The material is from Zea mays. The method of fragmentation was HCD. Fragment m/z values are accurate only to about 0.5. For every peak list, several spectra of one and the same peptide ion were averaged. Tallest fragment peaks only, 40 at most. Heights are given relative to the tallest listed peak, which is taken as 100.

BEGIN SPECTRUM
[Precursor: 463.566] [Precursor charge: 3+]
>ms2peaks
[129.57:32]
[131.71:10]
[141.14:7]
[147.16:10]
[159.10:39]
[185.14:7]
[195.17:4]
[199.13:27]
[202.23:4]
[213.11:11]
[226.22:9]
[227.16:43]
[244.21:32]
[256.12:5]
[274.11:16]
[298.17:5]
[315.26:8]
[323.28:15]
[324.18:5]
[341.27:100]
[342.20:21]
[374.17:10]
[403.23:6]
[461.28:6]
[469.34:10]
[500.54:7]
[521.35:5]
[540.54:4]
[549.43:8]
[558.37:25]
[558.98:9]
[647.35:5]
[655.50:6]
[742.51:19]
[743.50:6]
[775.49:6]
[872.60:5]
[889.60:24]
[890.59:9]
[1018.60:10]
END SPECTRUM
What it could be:
1. TGDPEFSWKPPK - 0.99
Backbone bonds with an ion: 9 of 11
Fragment ions: 341.27 [y3] | 227.16 [y2-NH3] | 244.21 [y2] | 558.37 [y9^2+] | 889.60 [y7] | 742.51 [y6] | 274.11 [b3] | 323.28 [y3-H2O] | 147.16 [y1] | 469.34 [y4] | 1018.60 [y8] | 226.22 [y2-H2O] | 890.59 [y7 iso1] | 315.26 [b6-H2O^2+] | 549.43 [y9-H2O^2+] | 141.14 [b2-H2O] | 743.50 [y6 iso1] | 655.50 [y5] | 256.12 [b3-H2O] | 647.35 [b6] | 872.60 [y7-NH3]